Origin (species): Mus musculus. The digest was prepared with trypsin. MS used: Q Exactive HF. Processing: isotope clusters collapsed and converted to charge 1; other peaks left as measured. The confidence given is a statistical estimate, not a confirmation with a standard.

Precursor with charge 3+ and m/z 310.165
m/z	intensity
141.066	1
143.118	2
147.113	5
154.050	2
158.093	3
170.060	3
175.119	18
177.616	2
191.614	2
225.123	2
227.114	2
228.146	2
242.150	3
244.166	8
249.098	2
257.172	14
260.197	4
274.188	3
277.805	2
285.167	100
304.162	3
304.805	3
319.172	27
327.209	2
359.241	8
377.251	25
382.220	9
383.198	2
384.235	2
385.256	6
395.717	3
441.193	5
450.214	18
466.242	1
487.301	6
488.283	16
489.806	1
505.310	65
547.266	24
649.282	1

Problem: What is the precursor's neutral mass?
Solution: From (m/z − 1.00728) × 3 we get 927.473 Da.

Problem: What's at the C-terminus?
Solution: Arginine, i.e. R.

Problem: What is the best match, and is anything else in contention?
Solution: RAGPPMGSR (prob. 0.99)

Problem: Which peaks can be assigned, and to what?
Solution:
175.119  y1
319.172  y3
450.214  y4
547.266  y5
228.146  b2
285.167  b3
382.220  b4
191.614  b4++
158.093  y1-NH3
257.172  a3
304.162  parent-H2O+++

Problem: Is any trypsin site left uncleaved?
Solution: Yes: after R1 (1 in all).